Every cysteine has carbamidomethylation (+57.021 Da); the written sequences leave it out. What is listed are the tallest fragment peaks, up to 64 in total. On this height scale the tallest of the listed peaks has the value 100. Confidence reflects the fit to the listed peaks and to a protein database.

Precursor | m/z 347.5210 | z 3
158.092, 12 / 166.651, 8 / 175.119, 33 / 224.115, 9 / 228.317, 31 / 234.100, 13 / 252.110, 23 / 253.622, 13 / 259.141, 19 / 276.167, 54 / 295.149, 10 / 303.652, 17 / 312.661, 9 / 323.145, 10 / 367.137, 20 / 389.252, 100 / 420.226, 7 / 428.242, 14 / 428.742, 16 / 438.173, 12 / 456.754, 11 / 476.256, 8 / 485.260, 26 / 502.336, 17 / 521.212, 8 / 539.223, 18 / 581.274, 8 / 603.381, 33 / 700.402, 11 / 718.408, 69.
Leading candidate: AGGHDTIITR - secure
Molecular formula: C43H73N15O15
Share of listed intensity explained: 79%
Backbone bonds with an ion: 9 of 9
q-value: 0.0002
Measured neutral mass: 1039.541 Da
Ion assignments: 389.252 -> y3, 718.408 -> y6, 276.167 -> y2, 175.119 -> y1, 603.381 -> y5, 485.260 -> y9²⁺, 252.110 -> internal GGH, 367.137 -> internal GGHD, 259.141 -> y2-NH3, 539.223 -> b6, 502.336 -> y4, 428.242 -> y7²⁺, 158.092 -> a3, 438.173 -> b5, 456.754 -> y8²⁺, 700.402 -> y6-H2O, 295.149 -> a4, 323.145 -> b4, 521.212 -> b6-H2O, 476.256 -> y9-H2O²⁺

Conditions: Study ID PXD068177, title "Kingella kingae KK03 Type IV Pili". Material from Kingella kingae PYKK081 was analysed. Proteomic identification of proteins in purified type IV pili from wild-type Kingella kingae strain KK03, used to find the minor pilins that make up the pilus. A single pilus preparation was analysed; the rest of the study used genetics, adherence, motility and transformation assays. Recorded for this sample: strain: KK03; genotype: wild type; material: purified type IV pili; medium: chocolate agar. Proteins were proteolysed with trypsin. The experiment used Orbitrap Exploris 480 as its mass spectrometer.